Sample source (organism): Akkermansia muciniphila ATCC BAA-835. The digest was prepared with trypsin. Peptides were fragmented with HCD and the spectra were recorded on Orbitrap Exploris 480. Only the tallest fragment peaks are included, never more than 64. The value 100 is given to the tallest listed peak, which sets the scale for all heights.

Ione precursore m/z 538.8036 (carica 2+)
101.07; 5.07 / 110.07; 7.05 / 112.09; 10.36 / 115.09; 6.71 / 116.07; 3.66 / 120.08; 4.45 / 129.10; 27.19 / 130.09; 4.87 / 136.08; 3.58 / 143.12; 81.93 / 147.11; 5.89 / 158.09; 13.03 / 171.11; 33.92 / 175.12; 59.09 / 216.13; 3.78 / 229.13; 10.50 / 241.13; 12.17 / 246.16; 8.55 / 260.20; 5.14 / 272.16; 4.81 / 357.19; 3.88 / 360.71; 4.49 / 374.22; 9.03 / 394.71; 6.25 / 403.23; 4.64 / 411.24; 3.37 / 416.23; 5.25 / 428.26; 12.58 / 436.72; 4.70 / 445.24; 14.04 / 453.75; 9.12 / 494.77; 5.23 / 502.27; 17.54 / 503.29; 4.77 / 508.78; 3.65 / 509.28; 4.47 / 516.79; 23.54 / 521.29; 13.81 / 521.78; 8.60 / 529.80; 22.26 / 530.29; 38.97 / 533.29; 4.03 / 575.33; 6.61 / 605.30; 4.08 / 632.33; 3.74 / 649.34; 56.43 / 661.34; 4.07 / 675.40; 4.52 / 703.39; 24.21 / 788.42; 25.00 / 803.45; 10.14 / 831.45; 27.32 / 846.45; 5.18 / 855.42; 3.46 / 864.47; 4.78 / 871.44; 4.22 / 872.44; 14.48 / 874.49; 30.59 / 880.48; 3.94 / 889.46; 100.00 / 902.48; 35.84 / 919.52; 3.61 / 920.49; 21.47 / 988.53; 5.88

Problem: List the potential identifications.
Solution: AVTRFQQAR (secure, 99%)

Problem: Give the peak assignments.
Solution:
m/z 101.07: Q immonium
m/z 112.09: R-NH3 immonium
m/z 120.08: F immonium
m/z 143.12: a2
m/z 158.09: y1-NH3
m/z 171.11: b2
m/z 175.12: y1
m/z 229.13: y2-NH3
m/z 246.16: y2
m/z 272.16: b3
m/z 357.19: y3-NH3
m/z 374.22: y3
m/z 394.71: y6-NH3++
m/z 403.23: y6++
m/z 411.24: b4-NH3
m/z 416.23: b7++
m/z 428.26: b4
m/z 445.24: y7-NH3++
m/z 453.75: y7++
m/z 494.77: y8-NH3++
m/z 502.27: y4
m/z 503.29: y8++
m/z 529.80: parent-H2O++
m/z 530.29: parent-NH3++
m/z 575.33: b5
m/z 649.34: y5
m/z 675.40: a6
m/z 703.39: b6
m/z 788.42: y6-NH3
m/z 803.45: a7
m/z 831.45: b7
m/z 874.49: a8
m/z 889.46: y7-NH3
m/z 902.48: b8
m/z 988.53: y8-NH3

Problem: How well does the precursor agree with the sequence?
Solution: The calculated m/z comes out at 538.8016, for an error of +3.7 ppm.

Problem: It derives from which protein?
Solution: DUF883 domain-containing protein (Amuc_0162, B2ULW2), residues 28 to 36.

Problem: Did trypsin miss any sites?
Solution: Uncut after R4; total 1.